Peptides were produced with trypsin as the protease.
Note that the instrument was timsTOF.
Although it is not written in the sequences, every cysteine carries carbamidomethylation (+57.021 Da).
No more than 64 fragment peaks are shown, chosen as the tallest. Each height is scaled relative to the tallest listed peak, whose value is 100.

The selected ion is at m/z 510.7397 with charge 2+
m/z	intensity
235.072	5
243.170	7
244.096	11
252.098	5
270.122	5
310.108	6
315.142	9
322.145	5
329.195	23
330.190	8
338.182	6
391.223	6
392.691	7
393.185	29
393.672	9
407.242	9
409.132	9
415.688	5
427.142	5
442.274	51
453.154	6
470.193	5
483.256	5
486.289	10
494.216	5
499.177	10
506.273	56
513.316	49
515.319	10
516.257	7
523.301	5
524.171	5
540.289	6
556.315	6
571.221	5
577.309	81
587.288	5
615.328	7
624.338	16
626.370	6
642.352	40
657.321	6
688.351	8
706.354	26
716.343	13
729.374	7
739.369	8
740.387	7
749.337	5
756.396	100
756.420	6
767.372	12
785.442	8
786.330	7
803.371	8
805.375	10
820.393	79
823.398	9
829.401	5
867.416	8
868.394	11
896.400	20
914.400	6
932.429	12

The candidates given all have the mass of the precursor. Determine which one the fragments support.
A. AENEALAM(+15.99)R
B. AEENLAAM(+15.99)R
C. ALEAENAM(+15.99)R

Candidate A: AENEALAM(+15.99)R. The counts of b and y ions that match are 5 for A, 3 for B and 1 for C.

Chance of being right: 0.99
Ion assignments: 393.185 is y3 +AM(+15.99)R, 506.273 is y4 +L, 577.309 is y5 +A, 706.354 is y6 +E, 820.393 is y7 +N, 442.274 is y4-CH4SO, 642.352 is y6-CH4SO, 756.396 is y7-CH4SO, 803.371 is y7-NH3, 427.142 is b4-NH3